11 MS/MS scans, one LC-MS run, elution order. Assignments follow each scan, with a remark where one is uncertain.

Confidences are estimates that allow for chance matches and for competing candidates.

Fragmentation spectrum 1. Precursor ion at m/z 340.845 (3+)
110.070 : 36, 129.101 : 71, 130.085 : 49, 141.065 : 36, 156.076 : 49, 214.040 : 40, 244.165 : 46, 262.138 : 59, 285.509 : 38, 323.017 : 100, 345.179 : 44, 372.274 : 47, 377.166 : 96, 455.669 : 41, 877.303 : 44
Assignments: y2 +DK at 262.138, y3 +D at 377.166, b3 +KTD at 345.179, y1-H2O at 129.101, y1-NH3 at 130.085
Leading candidate: KTDVSLDDK (90%)
Molecular formula: C42H73N11O18; Monoisotopic mass: 1019.5135 Da; Intensity explained: 40%; Bond coverage: 3 of 8; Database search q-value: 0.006

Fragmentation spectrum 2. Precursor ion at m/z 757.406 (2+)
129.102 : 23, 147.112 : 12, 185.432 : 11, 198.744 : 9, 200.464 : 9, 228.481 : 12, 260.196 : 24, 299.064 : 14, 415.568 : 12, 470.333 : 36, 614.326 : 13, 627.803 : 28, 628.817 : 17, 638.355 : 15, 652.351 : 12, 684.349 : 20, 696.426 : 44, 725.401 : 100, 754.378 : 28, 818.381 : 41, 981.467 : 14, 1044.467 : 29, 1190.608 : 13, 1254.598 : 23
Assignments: y1 +K at 147.112, y2 +L at 260.196, y4 +PI at 470.333, y6 +PE at 696.426, b7 at 818.381, b9 +PE at 1044.467, b11 +PI at 1254.598, b11 2+ at 627.803, b12 2+ +L at 684.349, y1-H2O at 129.102, b7-CH4SO at 754.378, b11-CH4SO at 1190.608, prec-CH4SO 2+ at 725.401
Leading candidate: KAM[+15.9949]AERDPEPILK (90%)
Molecular formula: C65H112N18O21S; Monoisotopic mass: 1512.7970 Da; Intensity explained: 75%; Bond coverage: 4 of 12; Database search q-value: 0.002

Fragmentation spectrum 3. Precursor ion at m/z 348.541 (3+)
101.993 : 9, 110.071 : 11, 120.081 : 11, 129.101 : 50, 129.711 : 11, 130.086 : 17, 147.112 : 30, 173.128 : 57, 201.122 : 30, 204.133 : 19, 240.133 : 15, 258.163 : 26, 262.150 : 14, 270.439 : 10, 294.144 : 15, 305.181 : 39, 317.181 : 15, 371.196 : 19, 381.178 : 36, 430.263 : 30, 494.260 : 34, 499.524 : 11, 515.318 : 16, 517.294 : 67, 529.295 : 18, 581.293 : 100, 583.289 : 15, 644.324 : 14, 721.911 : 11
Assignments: y1 +K at 147.112, y2 +G at 204.133, y3 +T at 305.181, y5 +PL at 515.318, y5 2+ at 258.163, b5 at 529.295, y1-H2O at 129.101, y1-NH3 at 130.086, y4-NH3 2+ at 201.122, b2-H2O at 240.133
Leading candidate: EKVTAPLTGK (90%)
Molecular formula: C46H82N12O15; Monoisotopic mass: 1042.6023 Da; Intensity explained: 34%; Bond coverage: 4 of 9; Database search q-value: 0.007

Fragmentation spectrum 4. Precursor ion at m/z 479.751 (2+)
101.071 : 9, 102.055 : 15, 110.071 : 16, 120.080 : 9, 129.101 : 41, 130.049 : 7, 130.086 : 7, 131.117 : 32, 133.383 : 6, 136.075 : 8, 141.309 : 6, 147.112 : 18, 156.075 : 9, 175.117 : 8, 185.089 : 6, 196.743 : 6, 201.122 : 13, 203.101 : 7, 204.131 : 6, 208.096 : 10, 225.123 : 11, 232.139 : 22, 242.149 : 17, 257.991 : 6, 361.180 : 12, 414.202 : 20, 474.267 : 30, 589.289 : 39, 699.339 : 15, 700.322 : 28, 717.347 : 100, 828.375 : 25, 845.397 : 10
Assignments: y1 +R at 175.117, y2 +G at 232.139, y3 +E at 361.180, y4 +L at 474.267, y5 +D at 589.289, y6 +Q at 717.347, y7 +Q at 845.397, b2 +LQ at 242.149, y6-H2O at 699.339, y6-NH3 at 700.322, y7-NH3 at 828.375, y7-H2O 2+ at 414.202, b2-NH3 at 225.123, immonium Q at 101.071, immonium E at 102.055
Leading candidate: LQQDLEGR (99%)
Molecular formula: C39H67N13O15; Monoisotopic mass: 957.4880 Da; Intensity explained: 63%; Bond coverage: 7 of 7; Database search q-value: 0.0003

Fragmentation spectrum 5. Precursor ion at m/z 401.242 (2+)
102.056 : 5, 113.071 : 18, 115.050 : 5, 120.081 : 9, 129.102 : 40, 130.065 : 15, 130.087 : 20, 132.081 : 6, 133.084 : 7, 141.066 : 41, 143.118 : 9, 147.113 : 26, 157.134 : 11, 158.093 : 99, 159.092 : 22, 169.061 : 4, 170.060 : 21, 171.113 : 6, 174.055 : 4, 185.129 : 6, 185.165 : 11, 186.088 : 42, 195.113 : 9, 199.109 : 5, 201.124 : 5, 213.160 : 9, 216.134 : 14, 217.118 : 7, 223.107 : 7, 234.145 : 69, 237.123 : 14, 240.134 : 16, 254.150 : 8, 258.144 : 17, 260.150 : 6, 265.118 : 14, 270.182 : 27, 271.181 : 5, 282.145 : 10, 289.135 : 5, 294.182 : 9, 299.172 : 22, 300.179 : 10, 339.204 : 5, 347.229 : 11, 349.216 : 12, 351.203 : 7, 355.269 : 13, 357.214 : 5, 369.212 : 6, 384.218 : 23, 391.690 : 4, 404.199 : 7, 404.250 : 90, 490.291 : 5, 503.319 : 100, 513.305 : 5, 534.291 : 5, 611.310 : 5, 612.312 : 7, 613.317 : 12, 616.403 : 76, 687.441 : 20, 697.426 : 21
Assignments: y1 +K at 147.113, y2 +S at 234.145, y3 +I at 347.229, y4 +G at 404.250, y5 +V at 503.319, y6 +L at 616.403, y7 +A at 687.441, b2 +NA at 186.088, b3 +L at 299.172, y1-H2O at 129.102, y1-NH3 at 130.087, y2-H2O at 216.134, y2-NH3 at 217.118, b2-NH3 at 169.061, b3-NH3 at 282.145, a2 at 158.093, internal GI-CO at 143.118, internal AL-CO at 157.134, internal GI at 171.113, internal AL at 185.129, internal LV-CO at 185.165, internal IS at 201.124, internal LV at 213.160, internal GIS-H2O at 240.134, internal GIS at 258.144, internal LVG at 270.182, internal VGIS at 357.214
Leading candidate: NALVGISK (90%)
Molecular formula: C35H64N10O11; Monoisotopic mass: 800.4756 Da; Intensity explained: 67%; Bond coverage: 7 of 7; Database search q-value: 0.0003

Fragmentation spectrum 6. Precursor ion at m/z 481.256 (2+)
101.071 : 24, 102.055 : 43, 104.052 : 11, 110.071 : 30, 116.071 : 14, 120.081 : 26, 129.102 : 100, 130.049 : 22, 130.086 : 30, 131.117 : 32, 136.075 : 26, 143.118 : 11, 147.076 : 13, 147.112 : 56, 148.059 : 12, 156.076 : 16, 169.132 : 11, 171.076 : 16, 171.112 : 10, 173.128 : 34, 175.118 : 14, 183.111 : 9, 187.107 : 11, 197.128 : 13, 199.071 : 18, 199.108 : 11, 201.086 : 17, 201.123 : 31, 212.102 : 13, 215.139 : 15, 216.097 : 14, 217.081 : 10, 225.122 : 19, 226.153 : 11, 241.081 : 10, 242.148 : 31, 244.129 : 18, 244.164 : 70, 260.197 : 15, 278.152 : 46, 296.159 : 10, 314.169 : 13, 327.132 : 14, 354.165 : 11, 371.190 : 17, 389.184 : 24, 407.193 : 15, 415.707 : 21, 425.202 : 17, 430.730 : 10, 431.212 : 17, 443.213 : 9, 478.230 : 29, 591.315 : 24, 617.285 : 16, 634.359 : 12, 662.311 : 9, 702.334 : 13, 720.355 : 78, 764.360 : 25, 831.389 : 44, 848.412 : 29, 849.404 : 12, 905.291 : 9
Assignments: y1 +K at 147.112, y2 +M at 278.152, y3 +E at 407.193, y4 +A at 478.230, y5 +I at 591.315, y5 2+ at 296.159, y6 +E at 720.355, y7 +Q at 848.412, b2 +IQ at 242.148, b3 +E at 371.190, y1-H2O at 129.102, y1-NH3 at 130.086, y3-H2O at 389.184, y7-NH3 at 831.389, y7-H2O 2+ at 415.707, b2-NH3 at 225.122, b3-NH3 at 354.165, internal EIA at 314.169, internal EIAE at 443.213, immonium Q at 101.071, immonium E at 102.055, immonium M at 104.052
Leading candidate: IQEIAEMK (99%)
Molecular formula: C41H72N10O14S; Monoisotopic mass: 960.4950 Da; Intensity explained: 48%; Bond coverage: 7 of 7; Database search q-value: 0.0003

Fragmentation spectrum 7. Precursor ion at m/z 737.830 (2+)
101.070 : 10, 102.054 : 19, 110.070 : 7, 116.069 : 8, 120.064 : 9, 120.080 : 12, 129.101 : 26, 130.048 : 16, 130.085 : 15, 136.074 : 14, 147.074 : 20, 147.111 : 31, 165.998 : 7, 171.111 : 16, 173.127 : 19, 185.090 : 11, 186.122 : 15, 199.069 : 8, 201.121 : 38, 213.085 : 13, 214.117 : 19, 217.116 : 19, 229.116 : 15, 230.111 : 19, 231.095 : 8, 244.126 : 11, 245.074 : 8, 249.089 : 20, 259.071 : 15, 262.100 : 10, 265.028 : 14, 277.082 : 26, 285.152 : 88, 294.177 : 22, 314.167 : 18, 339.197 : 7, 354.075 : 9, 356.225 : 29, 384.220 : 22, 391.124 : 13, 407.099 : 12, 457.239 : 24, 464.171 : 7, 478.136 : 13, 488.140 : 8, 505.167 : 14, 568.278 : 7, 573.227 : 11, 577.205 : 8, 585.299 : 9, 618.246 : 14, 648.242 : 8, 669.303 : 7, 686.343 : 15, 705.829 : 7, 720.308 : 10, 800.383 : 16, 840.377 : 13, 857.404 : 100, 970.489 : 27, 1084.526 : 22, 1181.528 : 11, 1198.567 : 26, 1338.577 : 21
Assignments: y1 +K at 147.111, y2 +F at 294.177, y3 +Y at 457.239, y4 +Q at 585.299, y5 +T at 686.343, y6 +N at 800.383, y7 +G at 857.404, y8 +L at 970.489, y9 +N at 1084.526, y10 +N at 1198.567, b2 +M[+15.9949]E at 277.082, b3 +N at 391.124, b4 +N at 505.167, b5 +L at 618.246, y1-H2O at 129.101, y1-NH3 at 130.085, y7-NH3 at 840.377, b2-CH4SO at 213.085, b2-H2O at 259.071, b4-NH3 at 488.140, a2 at 249.089, prec-CH4SO 2+ at 705.829, internal LG at 171.111, internal TQ at 230.111, internal NLG at 285.152, immonium Q at 101.070, immonium E at 102.054, immonium F at 120.080, immonium Y at 136.074
Leading candidate: M[+15.9949]ENNLGNTQYFK (90%)
Molecular formula: C63H95N17O22S; Monoisotopic mass: 1473.6558 Da; Intensity explained: 59%; Bond coverage: 10 of 11; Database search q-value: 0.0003

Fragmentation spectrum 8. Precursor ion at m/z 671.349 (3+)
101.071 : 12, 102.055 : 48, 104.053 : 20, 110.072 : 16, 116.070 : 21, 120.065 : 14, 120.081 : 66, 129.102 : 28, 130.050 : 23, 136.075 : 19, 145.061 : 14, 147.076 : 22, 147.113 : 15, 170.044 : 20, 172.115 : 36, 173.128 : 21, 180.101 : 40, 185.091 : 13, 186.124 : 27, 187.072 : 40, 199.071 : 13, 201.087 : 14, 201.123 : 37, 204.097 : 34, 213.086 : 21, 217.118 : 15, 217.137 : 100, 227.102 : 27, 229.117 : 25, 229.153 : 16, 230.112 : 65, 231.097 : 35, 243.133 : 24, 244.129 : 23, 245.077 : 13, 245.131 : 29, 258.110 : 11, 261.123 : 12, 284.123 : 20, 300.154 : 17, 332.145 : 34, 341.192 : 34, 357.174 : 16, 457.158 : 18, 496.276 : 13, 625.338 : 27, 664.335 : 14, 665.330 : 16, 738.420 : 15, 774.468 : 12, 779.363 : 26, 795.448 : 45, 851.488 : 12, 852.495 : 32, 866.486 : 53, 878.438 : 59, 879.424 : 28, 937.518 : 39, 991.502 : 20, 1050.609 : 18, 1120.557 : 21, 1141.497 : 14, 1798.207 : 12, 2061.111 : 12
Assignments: y1 +K at 147.113, y3 +HG at 341.192, y6 +GNI at 625.338, y7 +I at 738.420, y8 +G at 795.448, y9 +A at 866.486, y10 +A at 937.518, y11 +L at 1050.609, b2 +MI at 245.131, y1-H2O at 129.102, y2-H2O at 186.124, a2 at 217.137, internal IAD at 300.154, internal ADLG at 357.174, immonium M at 104.053, immonium H at 110.072
Leading candidate: MIADLGVDM[+15.9949]LAAGIGNIHGK (80%); alternatively M[+15.9949]IADLGVDMLAAGIGNIHGK (5%)
Positional isomers that this scan does not fully resolve.

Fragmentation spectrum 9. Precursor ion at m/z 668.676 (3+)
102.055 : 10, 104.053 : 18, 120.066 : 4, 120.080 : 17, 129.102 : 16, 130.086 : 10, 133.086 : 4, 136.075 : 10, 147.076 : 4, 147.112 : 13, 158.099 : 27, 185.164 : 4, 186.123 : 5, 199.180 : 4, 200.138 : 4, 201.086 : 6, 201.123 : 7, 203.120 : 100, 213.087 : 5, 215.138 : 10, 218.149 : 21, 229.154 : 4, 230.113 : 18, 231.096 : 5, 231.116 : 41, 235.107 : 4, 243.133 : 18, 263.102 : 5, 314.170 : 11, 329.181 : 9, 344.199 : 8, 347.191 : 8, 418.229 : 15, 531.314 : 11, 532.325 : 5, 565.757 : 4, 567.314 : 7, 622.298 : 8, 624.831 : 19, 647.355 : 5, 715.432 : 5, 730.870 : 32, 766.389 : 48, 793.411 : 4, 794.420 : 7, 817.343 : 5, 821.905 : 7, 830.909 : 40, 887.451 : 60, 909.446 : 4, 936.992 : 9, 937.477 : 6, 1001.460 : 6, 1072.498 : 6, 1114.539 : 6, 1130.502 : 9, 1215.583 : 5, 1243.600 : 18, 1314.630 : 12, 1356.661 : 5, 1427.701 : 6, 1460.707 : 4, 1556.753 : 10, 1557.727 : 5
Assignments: y1 +K at 147.112, y2 +A at 218.149, y3 +E at 347.191, y4 +A at 418.229, y5 +L at 531.314, y7 +AI at 715.432, y10 2+ +RFD at 567.314, y11 2+ +D at 624.831, y13 2+ +PD at 730.870, y14 2+ +A at 766.389, y15 2+ +E at 830.909, y16 2+ +L at 887.451, y17 2+ +V at 936.992, b2 +MV at 231.116, b3 +L at 344.199, y1-H2O at 129.102, y1-NH3 at 130.086, y2-H2O at 200.138, y2-NH3 at 201.123, y3-H2O at 329.181, y15-H2O 2+ at 821.905, a2 at 203.120, internal EA at 201.086, internal PD at 213.087, internal LE-CO at 215.138, internal FD-CO at 235.107, internal LE at 243.133, internal FD at 263.102, internal LEA at 314.170, immonium E at 102.055, immonium M at 104.053, immonium F at 120.080
Leading candidate: MVLEAPDDRFDAILAEAK (99%)
Molecular formula: C88H142N22O29S; Monoisotopic mass: 2003.0034 Da; Intensity explained: 72%; Bond coverage: 13 of 17; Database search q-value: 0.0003

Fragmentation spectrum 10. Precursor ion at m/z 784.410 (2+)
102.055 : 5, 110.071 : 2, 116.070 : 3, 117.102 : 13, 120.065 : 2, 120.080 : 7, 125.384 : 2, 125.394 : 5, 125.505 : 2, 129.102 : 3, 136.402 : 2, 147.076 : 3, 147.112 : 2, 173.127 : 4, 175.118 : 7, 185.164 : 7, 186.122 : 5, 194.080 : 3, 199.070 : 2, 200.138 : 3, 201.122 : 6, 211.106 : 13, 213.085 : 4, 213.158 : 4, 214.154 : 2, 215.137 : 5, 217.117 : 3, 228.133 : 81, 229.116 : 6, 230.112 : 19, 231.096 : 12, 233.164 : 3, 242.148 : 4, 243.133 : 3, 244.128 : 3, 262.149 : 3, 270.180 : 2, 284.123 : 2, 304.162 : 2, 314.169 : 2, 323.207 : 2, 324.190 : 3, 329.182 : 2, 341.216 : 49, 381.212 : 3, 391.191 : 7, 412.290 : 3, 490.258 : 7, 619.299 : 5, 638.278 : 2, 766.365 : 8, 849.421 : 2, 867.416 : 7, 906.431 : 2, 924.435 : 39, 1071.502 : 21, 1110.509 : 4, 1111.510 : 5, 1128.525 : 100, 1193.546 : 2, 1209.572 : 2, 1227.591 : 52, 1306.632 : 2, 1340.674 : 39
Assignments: y1 +R at 175.118, y2 +E at 304.162, y3 +S at 391.191, y4 +V at 490.258, y5 +E at 619.299, y6 +F at 766.365, y7 +T at 867.416, y8 +G at 924.435, y9 +F at 1071.502, y10 +G at 1128.525, y11 +V at 1227.591, y12 +L at 1340.674, b2 +VQ at 228.133, b3 +L at 341.216, y8-H2O at 906.431, y10-H2O at 1110.509, y11-H2O at 1209.572, b2-NH3 at 211.106, b3-H2O at 323.207, b3-NH3 at 324.190, a2 at 200.138, internal LV-CO at 185.164, internal EV-CO at 201.122, internal LV at 213.158, internal QL-CO at 214.154, internal EV at 229.116, internal QL at 242.148, internal LVG at 270.180, immonium E at 102.055, immonium F at 120.080, y10-H2O 13C at 1111.510
Leading candidate: VQLVGFGTFEVSER (99%)
Molecular formula: C71H110N18O22; Monoisotopic mass: 1566.8042 Da; Intensity explained: 80%; Bond coverage: 12 of 13; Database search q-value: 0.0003

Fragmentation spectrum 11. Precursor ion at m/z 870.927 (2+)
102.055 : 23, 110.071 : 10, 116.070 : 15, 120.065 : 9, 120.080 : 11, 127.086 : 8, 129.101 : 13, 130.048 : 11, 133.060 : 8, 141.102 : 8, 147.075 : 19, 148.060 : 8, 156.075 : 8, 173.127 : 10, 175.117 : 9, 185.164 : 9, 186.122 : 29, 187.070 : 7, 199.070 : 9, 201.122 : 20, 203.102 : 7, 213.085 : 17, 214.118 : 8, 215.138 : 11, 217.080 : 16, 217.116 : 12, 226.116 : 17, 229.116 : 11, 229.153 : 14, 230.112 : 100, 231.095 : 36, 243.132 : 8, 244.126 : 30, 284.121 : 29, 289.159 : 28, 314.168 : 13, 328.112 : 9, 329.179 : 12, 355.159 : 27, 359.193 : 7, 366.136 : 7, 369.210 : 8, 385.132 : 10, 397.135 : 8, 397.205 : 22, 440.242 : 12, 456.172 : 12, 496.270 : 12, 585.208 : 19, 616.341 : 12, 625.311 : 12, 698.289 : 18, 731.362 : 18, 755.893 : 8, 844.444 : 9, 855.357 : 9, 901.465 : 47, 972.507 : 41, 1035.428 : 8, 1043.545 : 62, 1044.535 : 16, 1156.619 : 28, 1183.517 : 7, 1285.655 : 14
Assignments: y1 +R at 175.117, y2 +N at 289.159, y5 +LVD at 616.341, y6 +D at 731.362, y7 +I at 844.444, y8 +G at 901.465, y9 +A at 972.507, y10 +A at 1043.545, y11 +I at 1156.619, y12 +E at 1285.655, y15 2+ +PGA at 755.893, b3 +DDP at 328.112, b4 +G at 385.132, b5 +A at 456.172, b6 +E at 585.208, b7 +I at 698.289, internal PGA at 226.116, internal AEI at 314.168, internal PGAE at 355.159, immonium E at 102.055
Leading candidate: DDPGAEIAAGIDLVDNR (99%)
Molecular formula: C72H117N21O29; Monoisotopic mass: 1739.8326 Da; Intensity explained: 39%; Bond coverage: 13 of 16; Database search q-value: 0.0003

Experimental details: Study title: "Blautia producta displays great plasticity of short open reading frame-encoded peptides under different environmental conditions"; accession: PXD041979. Species: Blautia producta ATCC 27340 = DSM 2950. Sample details: strain: DSM 2950; genome: CP039126; material: cells; time: exponential phase; medium: YCFA; extract: low-molecular-weight fraction, basic depletion (ACN/TEAB). The proteins were cleaved with trypsin. Fragmentation type: HCD.